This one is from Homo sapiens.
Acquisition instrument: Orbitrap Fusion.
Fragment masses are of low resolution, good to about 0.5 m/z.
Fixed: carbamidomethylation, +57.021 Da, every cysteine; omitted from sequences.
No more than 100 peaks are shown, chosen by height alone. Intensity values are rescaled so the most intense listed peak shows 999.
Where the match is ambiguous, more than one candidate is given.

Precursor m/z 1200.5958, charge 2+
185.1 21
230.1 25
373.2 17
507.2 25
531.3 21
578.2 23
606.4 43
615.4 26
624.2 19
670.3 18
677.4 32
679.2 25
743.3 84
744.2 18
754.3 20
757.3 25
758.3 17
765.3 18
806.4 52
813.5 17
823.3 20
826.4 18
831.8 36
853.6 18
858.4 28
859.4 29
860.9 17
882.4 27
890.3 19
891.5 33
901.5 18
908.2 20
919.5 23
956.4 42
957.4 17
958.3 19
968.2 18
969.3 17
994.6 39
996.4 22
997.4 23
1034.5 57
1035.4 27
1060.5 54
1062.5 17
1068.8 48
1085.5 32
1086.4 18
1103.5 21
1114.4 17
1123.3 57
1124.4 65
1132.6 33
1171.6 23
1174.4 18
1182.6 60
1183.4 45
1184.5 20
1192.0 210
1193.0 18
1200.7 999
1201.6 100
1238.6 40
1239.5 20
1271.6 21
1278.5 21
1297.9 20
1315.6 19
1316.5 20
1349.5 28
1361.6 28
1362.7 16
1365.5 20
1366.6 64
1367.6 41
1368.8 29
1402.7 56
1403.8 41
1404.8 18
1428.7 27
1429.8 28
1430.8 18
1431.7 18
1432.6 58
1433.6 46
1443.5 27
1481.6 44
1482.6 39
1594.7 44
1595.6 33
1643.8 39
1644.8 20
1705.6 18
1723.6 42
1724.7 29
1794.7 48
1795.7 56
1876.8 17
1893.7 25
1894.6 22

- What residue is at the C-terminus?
  R (arginine).

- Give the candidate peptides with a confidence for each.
  K[Label:13C(6)15N(2)]QELVAELDQDEK[Label:13C(6)15N(2)]DQQNTSR[Label:13C(6)15N(4)] (99%)

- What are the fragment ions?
  1192.0 p-H2O(2+), 743.3 y6, 1366.6 y11, 1034.5 b9, 1795.7 y15 13C, 806.4 b7, 1794.7 y15, 1481.6 y12, 1594.7 y13, 606.4 b5, 1723.6 y14, 1367.6 y11 13C, 1238.6 y10, 1482.6 y12 13C, 994.6 y8, 891.5 a8, 1132.6 y19(2+), 1595.6 y13 13C, 677.4 b6, 1724.7 y14 13C, 858.4 y7, 1035.4 b9 13C, 507.2 b4, 1893.7 y16, 578.2 a5, 919.5 b8, 1894.6 y16 13C, 185.1 y1, 1239.5 y10 13C, 901.5 b8-H2O, 744.2 y6 13C, 1876.8 y16-NH3, 373.2 y3

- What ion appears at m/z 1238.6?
  The signal at m/z 1238.6 corresponds to y10, namely the last 10 residues (DEKDQQNTSR), charge 1+.

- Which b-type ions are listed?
  b4, b5, b6, b7, b8 and b9.

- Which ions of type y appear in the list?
  y1, y3, y6, y7, y8, y10, y11, y12, y13, y14, y15, y16 and y19.

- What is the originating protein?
  Mitogen-activated protein kinase kinase kinase 7 (MAP3K7, O43318), residues 547 to 566.